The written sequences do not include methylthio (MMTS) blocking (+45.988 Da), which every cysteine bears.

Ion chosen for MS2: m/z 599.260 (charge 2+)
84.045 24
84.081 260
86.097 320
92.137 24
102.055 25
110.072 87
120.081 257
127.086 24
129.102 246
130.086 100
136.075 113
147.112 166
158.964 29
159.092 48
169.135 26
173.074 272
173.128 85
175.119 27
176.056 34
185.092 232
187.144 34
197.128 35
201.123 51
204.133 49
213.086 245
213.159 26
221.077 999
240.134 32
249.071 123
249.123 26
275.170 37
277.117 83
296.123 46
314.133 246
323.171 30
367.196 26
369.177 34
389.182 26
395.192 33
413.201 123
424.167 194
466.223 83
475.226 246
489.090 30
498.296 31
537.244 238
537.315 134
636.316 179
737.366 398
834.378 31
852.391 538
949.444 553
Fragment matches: 84.081 K-NH3 immonium, 86.097 L/I immonium, 129.102 y1-H2O, 130.086 y1-NH3, 147.112 y1, 169.135 internal VP-CO, 185.092 internal PD-CO, 197.128 internal VP, 201.123 y2-NH3, 213.086 internal PD, 213.159 internal VL, 221.077 a2, 249.071 b2, 275.170 y3, 296.123 internal PDT-H2O, 314.133 internal PDT, 413.201 internal VPDT, 424.167 y4, 466.223 y9-H2O^2, 475.226 y9^2, 636.316 y6, 737.366 y7, 834.378 y8-H2O, 852.391 y8, 949.444 y9
Proposed sequence: CVPDTVLCGAK
Estimated confidence: near certain
Monoisotopic mass: 1196.5062 Da; Bond coverage: 7 of 10; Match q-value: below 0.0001

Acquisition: The origin of the sample is Saccharomyces cerevisiae. Recorded for this sample: material: whole cell lysate, affinity pulldown eluate; medium: YPD; time: mid-exponential phase. Digestion was done with trypsin. Mass spectrometer: Q Exactive.